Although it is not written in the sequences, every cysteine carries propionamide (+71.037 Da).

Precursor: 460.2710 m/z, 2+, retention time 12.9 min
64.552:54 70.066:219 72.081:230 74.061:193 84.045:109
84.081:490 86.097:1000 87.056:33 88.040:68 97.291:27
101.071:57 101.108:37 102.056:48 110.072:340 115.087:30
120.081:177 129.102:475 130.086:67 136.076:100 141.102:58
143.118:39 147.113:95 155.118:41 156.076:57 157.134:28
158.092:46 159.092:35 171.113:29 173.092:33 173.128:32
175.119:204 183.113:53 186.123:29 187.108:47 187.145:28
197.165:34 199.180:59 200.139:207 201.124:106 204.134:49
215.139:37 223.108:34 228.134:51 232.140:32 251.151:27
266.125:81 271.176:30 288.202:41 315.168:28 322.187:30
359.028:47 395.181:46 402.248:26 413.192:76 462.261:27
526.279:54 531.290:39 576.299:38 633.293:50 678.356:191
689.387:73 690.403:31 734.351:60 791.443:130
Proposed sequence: KLFENLR, near certain
Modifications: none
Explained intensity: 41%
Bonds covered: 6 of 6
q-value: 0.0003
Protein's organism: Homo sapiens
Measured neutral mass: 918.527 Da
Residues the ladder does not order: none
Fragment matches: {"86.097": "imm L/I", "84.081": "imm K-NH3", "175.119": "y1+", "678.356": "y5+", "120.081": "imm F", "791.443": "y6+", "84.045": "imm E-H2O", "102.056": "imm E", "158.092": "y1-NH3+", "288.202": "y2+", "531.290": "y4+", "101.108": "a1+", "87.056": "imm N", "271.176": "y2-NH3+", "402.248": "y3+"}

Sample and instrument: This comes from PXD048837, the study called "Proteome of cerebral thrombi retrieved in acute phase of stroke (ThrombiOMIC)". The sample originates from Homo sapiens. Conditions of this sample: material: cerebral thrombus; clinical group: acute ischemic stroke with large vessel occlusion; treatment: mechanical thrombectomy; extract: gel portion 130-40 kDa, in-gel tryptic digest. The protein sample was treated with trypsin for digestion. The instrument was Q Exactive, and the fragmentation method was HCD.